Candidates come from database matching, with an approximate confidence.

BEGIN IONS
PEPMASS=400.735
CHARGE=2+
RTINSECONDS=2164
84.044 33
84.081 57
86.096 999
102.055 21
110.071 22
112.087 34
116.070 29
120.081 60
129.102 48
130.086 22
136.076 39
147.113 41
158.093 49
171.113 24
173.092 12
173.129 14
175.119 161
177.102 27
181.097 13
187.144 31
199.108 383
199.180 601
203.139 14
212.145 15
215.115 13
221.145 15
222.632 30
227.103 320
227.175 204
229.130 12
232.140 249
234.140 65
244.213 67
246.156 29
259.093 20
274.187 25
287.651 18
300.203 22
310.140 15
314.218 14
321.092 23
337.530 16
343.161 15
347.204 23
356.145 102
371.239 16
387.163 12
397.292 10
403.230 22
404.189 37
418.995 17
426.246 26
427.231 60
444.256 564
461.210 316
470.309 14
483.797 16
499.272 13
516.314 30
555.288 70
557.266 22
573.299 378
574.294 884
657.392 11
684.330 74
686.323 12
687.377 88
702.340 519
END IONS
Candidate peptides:
1) IIIGGDGR: 99%
Chemical formula: C34H61N11O11; Matched intensity: 51%; Bond coverage: 6 of 7; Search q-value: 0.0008; Precursor neutral mass: 799.455 Da
Peak annotations: {"y1": 175.119, "y2": 232.140, "y4": 404.189, "y5": 461.210, "y6": 574.294, "y6²⁺": 287.651, "y7": 687.377, "b2": 227.175, "y1-NH3": 158.093, "y2-NH3": 215.115, "y4-NH3": 387.163, "y6-NH3": 557.266, "a2": 199.180, "int. IG": 171.113, "int. IGGD": 343.161, "imm. L/I": 86.096, "imm. R-NH3": 112.087}

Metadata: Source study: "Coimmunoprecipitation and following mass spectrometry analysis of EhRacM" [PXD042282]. The sample was prepared from Entamoeba histolytica HM-1:IMSS. Sample details: strain: HM-1:IMSS; material: trophozoites; genotype: HA-EhRacM overexpression; treatment: DSP crosslinking; medium: BIS medium; extract: anti-HA co-immunoprecipitation eluate. Peptides were produced with trypsin as the protease. Measurements were performed with Orbitrap Fusion Lumos as the instrument.